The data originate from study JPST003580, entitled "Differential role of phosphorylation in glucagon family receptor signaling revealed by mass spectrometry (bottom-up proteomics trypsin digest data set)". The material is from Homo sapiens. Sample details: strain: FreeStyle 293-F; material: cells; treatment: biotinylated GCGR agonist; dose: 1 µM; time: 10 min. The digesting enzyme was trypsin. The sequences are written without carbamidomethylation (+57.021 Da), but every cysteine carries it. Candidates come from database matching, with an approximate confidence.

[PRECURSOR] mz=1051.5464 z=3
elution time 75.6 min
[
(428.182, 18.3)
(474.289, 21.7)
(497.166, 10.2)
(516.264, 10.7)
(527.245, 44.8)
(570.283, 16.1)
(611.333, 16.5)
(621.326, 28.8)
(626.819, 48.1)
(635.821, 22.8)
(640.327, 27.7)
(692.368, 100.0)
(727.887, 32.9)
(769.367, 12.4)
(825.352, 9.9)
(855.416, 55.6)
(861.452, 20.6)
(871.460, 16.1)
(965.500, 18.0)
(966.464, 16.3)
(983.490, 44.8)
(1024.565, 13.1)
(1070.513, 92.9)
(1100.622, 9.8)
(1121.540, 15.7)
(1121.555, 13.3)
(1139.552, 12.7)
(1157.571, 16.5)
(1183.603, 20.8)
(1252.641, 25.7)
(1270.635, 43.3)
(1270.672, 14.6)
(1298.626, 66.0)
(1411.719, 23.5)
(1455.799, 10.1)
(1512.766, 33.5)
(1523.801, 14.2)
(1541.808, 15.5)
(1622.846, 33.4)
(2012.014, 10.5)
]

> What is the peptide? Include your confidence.
SPENVIETISSLLASVTLDLSQYAM(ox)DIVK
ID confidence: 0.99

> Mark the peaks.
474.29  y4
621.33  y5
692.37  y6
855.42  y7
1070.51  y9
1183.60  y10
1298.63  y11
1411.72  y12
1512.77  y13
428.18  b4
527.25  b5
640.33  b6
769.37  b7
983.49  b9
1157.57  b11
1270.64  b12
1541.81  b15
965.50  b9-H2O
966.46  b9-NH3
1139.55  b11-H2O
1252.64  b12-H2O
1523.80  b15-H2O
1622.85  b16-H2O
497.17  int YAM(ox)D